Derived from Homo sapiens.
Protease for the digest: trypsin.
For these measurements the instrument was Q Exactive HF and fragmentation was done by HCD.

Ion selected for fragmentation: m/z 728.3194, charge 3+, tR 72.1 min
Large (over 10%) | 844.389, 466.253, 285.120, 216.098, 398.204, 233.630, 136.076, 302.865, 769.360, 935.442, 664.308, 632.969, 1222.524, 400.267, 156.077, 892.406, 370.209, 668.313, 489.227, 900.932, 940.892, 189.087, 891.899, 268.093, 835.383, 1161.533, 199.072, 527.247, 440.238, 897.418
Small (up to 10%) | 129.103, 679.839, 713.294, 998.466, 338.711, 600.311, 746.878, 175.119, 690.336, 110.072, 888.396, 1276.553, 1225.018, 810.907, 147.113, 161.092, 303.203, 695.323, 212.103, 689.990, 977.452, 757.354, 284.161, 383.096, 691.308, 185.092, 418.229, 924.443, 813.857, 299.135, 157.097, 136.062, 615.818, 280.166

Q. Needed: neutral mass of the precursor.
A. 2181.936 Da; that is (m/z − 1.00728) times 3.

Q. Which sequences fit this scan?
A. SQS(ph)LPNSLDYTQTSDPGRH 99%

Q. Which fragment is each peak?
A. 110.072 is Imm-H | 136.076 is Imm-Y | 156.077 is y1 | 161.092 is int(TS-CO) | 189.087 is int(TS) | 199.072 is b2-NH3 | 212.103 is int(PN) | 216.098 is b2 | 233.630 is y4(2+) | 285.120 is b3-H3PO4 | 299.135 is int(PNS) | 383.096 is b3 | 398.204 is b4-H3PO4 | 466.253 is y4 | 527.247 is int(PNSLD) | 668.313 is y6 | 695.323 is y12(2+) | 769.360 is y7 | 835.383 is y15-H2O(2+) | 844.389 is y15(2+) | 897.418 is y8 | 900.932 is y16(2+) | 924.443 is b9-H3PO4 | 935.442 is y17-H3PO4(2+) | 998.466 is y9 | 1161.533 is y10 | 1276.553 is y11